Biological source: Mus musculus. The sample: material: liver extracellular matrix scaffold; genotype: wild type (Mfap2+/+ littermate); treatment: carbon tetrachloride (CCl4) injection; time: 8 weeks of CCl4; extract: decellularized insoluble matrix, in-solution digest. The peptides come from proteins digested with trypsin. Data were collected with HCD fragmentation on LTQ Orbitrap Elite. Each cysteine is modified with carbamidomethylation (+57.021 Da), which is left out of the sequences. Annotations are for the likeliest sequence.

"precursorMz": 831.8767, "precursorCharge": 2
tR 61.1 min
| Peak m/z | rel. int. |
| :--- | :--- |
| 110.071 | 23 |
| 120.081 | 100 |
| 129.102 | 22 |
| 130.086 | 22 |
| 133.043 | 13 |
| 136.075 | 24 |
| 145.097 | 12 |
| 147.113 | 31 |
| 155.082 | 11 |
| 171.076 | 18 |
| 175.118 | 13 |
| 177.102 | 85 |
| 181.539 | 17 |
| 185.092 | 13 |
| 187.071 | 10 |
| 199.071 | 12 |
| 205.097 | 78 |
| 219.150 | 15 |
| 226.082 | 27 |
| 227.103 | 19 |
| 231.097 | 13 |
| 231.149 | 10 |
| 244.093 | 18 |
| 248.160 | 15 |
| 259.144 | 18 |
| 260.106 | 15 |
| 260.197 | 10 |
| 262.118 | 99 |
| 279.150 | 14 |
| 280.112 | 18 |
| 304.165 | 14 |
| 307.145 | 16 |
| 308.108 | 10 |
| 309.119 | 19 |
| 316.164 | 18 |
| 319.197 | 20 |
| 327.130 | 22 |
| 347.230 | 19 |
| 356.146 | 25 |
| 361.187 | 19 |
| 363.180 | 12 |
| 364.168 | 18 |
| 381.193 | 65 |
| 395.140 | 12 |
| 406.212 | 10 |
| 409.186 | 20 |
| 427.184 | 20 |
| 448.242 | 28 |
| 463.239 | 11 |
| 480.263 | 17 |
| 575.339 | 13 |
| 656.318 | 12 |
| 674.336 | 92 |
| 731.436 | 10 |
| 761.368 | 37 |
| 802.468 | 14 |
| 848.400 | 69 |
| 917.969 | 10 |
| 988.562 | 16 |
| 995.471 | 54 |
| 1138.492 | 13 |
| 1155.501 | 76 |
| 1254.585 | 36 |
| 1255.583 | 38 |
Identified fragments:
147.113 → y1
248.160 → y2
319.197 → y3
448.242 → y4
674.336 → y6
761.368 → y7
848.400 → y8
995.471 → y9
1155.501 → y10
205.097 → b2
262.118 → b3
409.186 → b4
129.102 → y1-H2O
130.086 → y1-NH3
177.102 → a2
381.193 → a4
185.092 → SP internal
227.103 → PE internal
260.106 → VC internal
280.112 → CF-CO internal
304.165 → GFV internal
308.108 → CF internal
356.146 → PEE internal
395.140 → CFS internal
427.184 → PEEA internal
120.081 → immonium F
133.043 → immonium C(cam)
Top candidate: GFGFVCFSSPEEATK, probability 0.99
Mods: only the fixed ones
Chemical formula: C75H107N17O24S
Calculated monoisotopic mass: 1661.7396 Da
Error: -0.4 ppm
Backbone bonds with an ion: 12 of 14
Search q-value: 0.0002
Order taken from the database: G1-F2, P10-E11